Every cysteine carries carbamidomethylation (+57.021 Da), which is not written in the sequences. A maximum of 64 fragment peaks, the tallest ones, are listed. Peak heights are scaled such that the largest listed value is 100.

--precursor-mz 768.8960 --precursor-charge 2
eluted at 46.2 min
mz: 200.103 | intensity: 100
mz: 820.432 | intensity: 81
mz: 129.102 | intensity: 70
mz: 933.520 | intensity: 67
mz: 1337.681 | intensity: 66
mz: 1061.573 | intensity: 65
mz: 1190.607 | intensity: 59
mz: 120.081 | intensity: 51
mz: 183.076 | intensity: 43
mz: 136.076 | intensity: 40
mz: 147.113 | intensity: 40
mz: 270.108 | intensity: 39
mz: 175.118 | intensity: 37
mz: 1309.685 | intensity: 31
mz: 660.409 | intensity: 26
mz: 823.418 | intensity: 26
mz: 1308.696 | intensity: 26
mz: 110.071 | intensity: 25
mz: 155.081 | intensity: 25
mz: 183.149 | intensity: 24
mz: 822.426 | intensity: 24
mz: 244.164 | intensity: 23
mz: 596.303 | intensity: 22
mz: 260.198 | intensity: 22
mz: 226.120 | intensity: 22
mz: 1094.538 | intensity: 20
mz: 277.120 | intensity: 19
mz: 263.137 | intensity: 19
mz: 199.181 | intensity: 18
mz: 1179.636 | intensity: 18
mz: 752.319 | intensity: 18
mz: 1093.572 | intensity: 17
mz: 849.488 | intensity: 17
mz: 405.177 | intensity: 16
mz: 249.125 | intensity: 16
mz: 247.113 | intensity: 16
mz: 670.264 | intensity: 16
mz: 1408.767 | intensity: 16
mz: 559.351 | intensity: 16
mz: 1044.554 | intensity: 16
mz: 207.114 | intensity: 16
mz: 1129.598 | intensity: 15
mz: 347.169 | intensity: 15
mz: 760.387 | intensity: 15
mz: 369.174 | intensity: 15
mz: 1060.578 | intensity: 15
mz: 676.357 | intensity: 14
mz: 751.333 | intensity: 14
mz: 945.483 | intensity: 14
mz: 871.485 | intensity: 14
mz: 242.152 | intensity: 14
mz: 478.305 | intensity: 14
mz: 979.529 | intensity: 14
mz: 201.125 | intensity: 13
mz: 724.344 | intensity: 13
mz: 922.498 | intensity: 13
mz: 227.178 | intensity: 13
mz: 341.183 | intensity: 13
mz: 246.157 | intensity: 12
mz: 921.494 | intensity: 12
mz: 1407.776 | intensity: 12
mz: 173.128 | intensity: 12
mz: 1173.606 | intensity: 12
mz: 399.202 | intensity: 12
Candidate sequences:
1. AQFEQLCTSLLAR | 0.75
Neutral mass: 1535.777 Da
Annotated peaks: 200.103 b2 | 820.432 y7 | 933.520 y8 | 1337.681 y11 | 1061.573 y9 | 1190.607 y10 | 120.081 immonium F | 183.076 b2-NH3 | 175.118 y1 | 660.409 y6 | 277.120 internal FE | 405.177 internal QFE | 559.351 y5 | 1044.554 y9-NH3 | 347.169 b3 | 760.387 precursor-NH3(2+) | 201.125 internal SL | 246.157 y2 | 173.128 internal SL-CO | 1173.606 y10-NH3

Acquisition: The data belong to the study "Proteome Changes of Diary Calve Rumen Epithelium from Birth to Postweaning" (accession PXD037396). Sampled organism(s): Bos taurus. Recorded for this sample: strain: Holstein; material: rumen epithelium. Digestion enzyme: trypsin. The instrument was Q Exactive HF, and the fragmentation method was HCD.